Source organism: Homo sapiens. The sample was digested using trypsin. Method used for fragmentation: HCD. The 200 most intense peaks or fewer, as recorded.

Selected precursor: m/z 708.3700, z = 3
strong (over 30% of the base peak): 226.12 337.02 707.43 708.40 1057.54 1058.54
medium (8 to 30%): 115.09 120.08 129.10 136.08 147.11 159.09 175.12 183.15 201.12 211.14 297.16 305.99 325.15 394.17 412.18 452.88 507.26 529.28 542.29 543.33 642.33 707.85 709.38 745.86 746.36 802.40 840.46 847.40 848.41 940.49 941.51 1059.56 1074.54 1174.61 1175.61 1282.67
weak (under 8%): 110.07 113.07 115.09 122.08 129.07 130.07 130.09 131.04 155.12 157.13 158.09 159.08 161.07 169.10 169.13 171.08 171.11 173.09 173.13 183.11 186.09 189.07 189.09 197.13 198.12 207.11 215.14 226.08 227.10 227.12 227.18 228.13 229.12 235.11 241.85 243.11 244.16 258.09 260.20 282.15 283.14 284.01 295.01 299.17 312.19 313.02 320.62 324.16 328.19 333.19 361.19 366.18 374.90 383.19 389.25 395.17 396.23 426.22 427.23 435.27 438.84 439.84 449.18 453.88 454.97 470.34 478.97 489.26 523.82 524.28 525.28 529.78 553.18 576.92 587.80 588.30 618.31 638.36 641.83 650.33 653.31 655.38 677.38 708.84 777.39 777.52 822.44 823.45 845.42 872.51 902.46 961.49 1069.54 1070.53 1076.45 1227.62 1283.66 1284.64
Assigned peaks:
- y1 +R, 175.12
- y2 +W, 361.19
- y3 +Q, 489.26
- y4 +E, 618.31
- y6 +TQ, 847.40
- y8 +PL, 1057.54
- y8(2+), 529.28
- y10(2+) +PQ[Deamidated], 642.33
- b2 +QG, 186.09
- b3 +G, 243.11
- b6 +VSL, 542.29
- b7 +L, 655.38
- b9 +GQ, 840.46
- b3-17, 226.08
- b4-18, 324.16
- b4-17, 325.15
- b5-17, 412.18
- b6-18, 524.28
- b7-17, 638.36
- b9-18, 822.44
- a2, 158.09
- internal GQP, 283.14
- internal LGQ, 299.17
- internal PLT, 312.19
- imm W, 159.09
- y8(2+) isotope, 529.78
- y6 isotope, 848.41
- y8 isotope, 1058.54
Potential peptides:
#1 QGGVSLLGQPQ[Deamidated]PLTQEQWR (prob. 80%)
#2 QGGVSLLGQPQPLTQEQWR isolated at M+1 (prob. 15%)
From protein: Connector enhancer of kinase suppressor of ras 1 (CNKSR1, Q969H4)
Position in protein: 586-604